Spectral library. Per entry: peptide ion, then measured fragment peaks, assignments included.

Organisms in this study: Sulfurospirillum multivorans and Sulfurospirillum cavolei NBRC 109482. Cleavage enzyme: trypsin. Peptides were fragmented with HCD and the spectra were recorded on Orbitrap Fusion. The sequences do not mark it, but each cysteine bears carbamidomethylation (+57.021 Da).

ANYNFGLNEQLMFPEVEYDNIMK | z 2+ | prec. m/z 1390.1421
    136.076 = 6 = Y immonium
    147.113 = 3 = y1
    173.452 = 14
    186.087 = 11 = b2
    250.118 = 3 = int NY-CO
    262.118 = 5 = int NF
    278.113 = 9 = int NY
    278.153 = 9 = y2
    319.140 = 3 = int NFG
    326.171 = 3 = int PEV
    349.151 = 6 = b3
    372.151 = 4 = int NEQ
    418.172 = 3
    446.167 = 5 = b4-NH3
    455.214 = 6 = int PEVE
    463.193 = 8 = b4
    485.236 = 5 = int LNEQ
    505.280 = 16 = y4
    548.214 = 5
    561.267 = 3
    562.194 = 3
    565.241 = 6
    582.268 = 3 = a5
    593.235 = 7 = b5-NH3
    610.262 = 15 = b5
    620.307 = 12 = y5
    633.230 = 5
    635.267 = 3
    650.257 = 10 = b6-NH3
    667.284 = 6 = b6
    689.326 = 3
    718.322 = 4
    733.303 = 7 = int PEVEYD
    735.347 = 5
    746.315 = 8
    763.342 = 16 = b7-NH3
    780.367 = 7 = b7
    783.371 = 16 = y6
    847.347 = 5
    860.356 = 3
    877.384 = 5 = b8-NH3
    894.411 = 4 = b8
    912.414 = 21 = y7
    960.431 = 8
    989.402 = 4
    1006.428 = 6 = b9-NH3
    1011.483 = 11 = y8
    1023.453 = 8 = b9
    1107.503 = 3
    1117.456 = 3
    1134.487 = 4 = b10-NH3
    1140.522 = 3 = y9
    1151.514 = 3 = b10
    1219.569 = 3 = y10-H2O
    1220.560 = 4 = y10-NH3
    1230.548 = 3
    1237.578 = 100 = y10
    1247.573 = 6 = b11-NH3
    1264.600 = 6 = b11
    1384.646 = 39 = y11
    1515.686 = 21 = y12
    1628.771 = 9 = y13
    1756.830 = 3 = y14
    1999.909 = 3 = y16
P(correct): 0.99

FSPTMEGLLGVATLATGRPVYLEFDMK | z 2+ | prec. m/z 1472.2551
    129.102 = 14 = y1-H2O
    147.113 = 14 = y1
    163.584 = 15
    163.640 = 23
    163.695 = 21
    173.450 = 13
    173.454 = 36
    181.097 = 11 = int PT-H2O
    199.108 = 19 = int PT
    278.153 = 78 = y2
    312.138 = 12
    393.180 = 24 = y3
    415.198 = 13 = b4-H2O
    433.209 = 12 = b4
    459.191 = 47 = int PTME
    488.251 = 10
    516.212 = 16 = int PTMEG
    533.239 = 13
    540.249 = 51 = y4
    546.242 = 15 = b5-H2O
    564.249 = 13 = b5
    601.303 = 19
    629.297 = 26 = int PTMEGL
    669.292 = 32 = y5
    675.281 = 15 = b6-H2O
    693.292 = 23 = b6
    698.319 = 11
    716.329 = 18
    732.303 = 11 = b7-H2O
    742.381 = 23
    750.314 = 20 = b7
    782.376 = 23 = y6
    829.413 = 16
    835.403 = 30 = a8
    845.387 = 34 = b8-H2O
    863.398 = 57 = b8
    898.471 = 13
    945.440 = 22 = y7
    958.471 = 23 = b9-H2O
    976.482 = 48 = b9
    1033.503 = 23 = b10
    1041.059 = 17 = y19(2+)
    1114.558 = 14 = b11-H2O
    1126.112 = 38 = y21(2+)
    1132.572 = 31 = b11
    1141.561 = 33 = y9
    1190.634 = 14 = y22(2+)
    1203.609 = 11 = b12
    1216.629 = 17
    1256.155 = 13 = y23(2+)
    1333.683 = 15 = b25(2+)
    1346.199 = 14 = y25-H2O(2+)
    1354.683 = 20 = y11
    1355.204 = 100 = y25(2+)
    1455.732 = 22 = y12
    1463.248 = 40 = parent-H2O(2+)
    1526.766 = 35 = y13
    1639.850 = 13 = y14
    1691.885 = 11
    1740.899 = 21 = y15
    1802.943 = 11 = b18
    1803.958 = 14 = b18 M+1
    1811.937 = 48 = y16
    1968.025 = 33 = y18
P(correct): 0.98

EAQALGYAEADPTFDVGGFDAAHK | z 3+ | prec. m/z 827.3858
    120.081 = 8 = F immonium
    129.066 = 7
    129.102 = 8 = y1-H2O
    136.076 = 16 = Y immonium
    147.113 = 9 = y1
    155.082 = 13
    171.113 = 11 = int LG
    173.092 = 16 = a2
    173.453 = 8
    183.077 = 19 = b2-H2O
    185.129 = 8 = int AL
    193.097 = 8 = int GY-CO
    199.108 = 9 = int PT
    200.103 = 26 = int AQ
    201.087 = 37 = b2
    221.092 = 15 = int GY
    235.108 = 9 = int YA
    266.161 = 7 = y2-H2O
    271.140 = 9 = y5(2+)
    272.124 = 12 = int AEA
    284.172 = 22 = y2
    292.129 = 21 = int GYA
    299.135 = 9
    311.135 = 100 = b3-H2O
    314.171 = 10
    329.146 = 45 = b3
    355.209 = 9 = y3
    364.151 = 9 = int YAE
    382.172 = 59 = b4-H2O
    387.151 = 18 = int AEAD
    400.183 = 43 = b4
    421.172 = 14 = int GYAE
    426.247 = 19 = y4
    461.204 = 31 = int DPTF
    485.273 = 10 = a5
    492.210 = 9
    495.257 = 13 = b5-H2O
    513.268 = 16 = b5
    541.274 = 10 = y5
    550.215 = 7
    552.279 = 13 = b6-H2O
    560.272 = 9 = int PTFDV
    607.237 = 17
    681.329 = 55 = y13(2+)
    720.322 = 11
    733.353 = 8 = b7
    738.843 = 11 = y14(2+)
    745.365 = 20 = y7
    774.362 = 7 = y15(2+)
    802.386 = 89 = y8
    838.883 = 7 = y16(2+)
    863.431 = 8
    874.402 = 14 = y17(2+)
    901.454 = 36 = y9
    984.444 = 26 = y19(2+)
    1016.482 = 45 = y10
    1019.522 = 8
    1040.989 = 13 = y20(2+)
    1163.550 = 25 = y11
    1264.599 = 10 = y12
    1343.641 = 10 = y13-H2O
    1361.651 = 83 = y13
    1476.679 = 18 = y14
    1547.717 = 10 = y15
P(correct): 0.99